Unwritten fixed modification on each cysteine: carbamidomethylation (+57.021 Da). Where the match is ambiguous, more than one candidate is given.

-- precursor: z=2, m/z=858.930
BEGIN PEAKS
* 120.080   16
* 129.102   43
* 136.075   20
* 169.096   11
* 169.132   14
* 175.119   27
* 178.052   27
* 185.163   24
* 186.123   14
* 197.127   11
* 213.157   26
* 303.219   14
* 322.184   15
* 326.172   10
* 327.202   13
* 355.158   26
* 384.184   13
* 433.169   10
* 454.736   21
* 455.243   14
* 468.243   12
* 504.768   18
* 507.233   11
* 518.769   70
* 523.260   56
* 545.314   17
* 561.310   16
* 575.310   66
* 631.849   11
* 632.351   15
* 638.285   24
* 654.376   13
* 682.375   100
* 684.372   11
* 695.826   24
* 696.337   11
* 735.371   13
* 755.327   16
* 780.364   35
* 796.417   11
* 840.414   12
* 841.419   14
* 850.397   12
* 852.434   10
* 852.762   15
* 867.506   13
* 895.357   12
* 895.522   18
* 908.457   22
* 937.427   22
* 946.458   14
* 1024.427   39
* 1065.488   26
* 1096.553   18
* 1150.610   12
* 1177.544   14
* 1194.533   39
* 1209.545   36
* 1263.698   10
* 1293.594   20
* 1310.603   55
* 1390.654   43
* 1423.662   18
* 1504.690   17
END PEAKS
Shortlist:
#1 VINPVEQSDANVEFR	0.99
Theoretical neutral mass: 1715.8479 Da; Share of listed intensity explained: 24%; Cleavages seen: 10 of 14; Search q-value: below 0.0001; Taxon: Homo sapiens
Marked peaks: 120.080 (imm F), 175.119 (y1), 185.163 (a2), 213.157 (b2), 322.184 (y2), 327.202 (b3), 695.826 (y12²⁺), 735.371 (y6), 850.397 (y7), 937.427 (y8), 1065.488 (y9), 1194.533 (y10), 1293.594 (y11), 1390.654 (y12), 1504.690 (y13)

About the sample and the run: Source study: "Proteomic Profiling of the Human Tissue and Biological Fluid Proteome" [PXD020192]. The sample material stems from Homo sapiens. The sample: material: frontal cortex; clinical group: normal. The protease used was trypsin. Acquisition details: instrument Q Exactive HF, fragmentation HCD.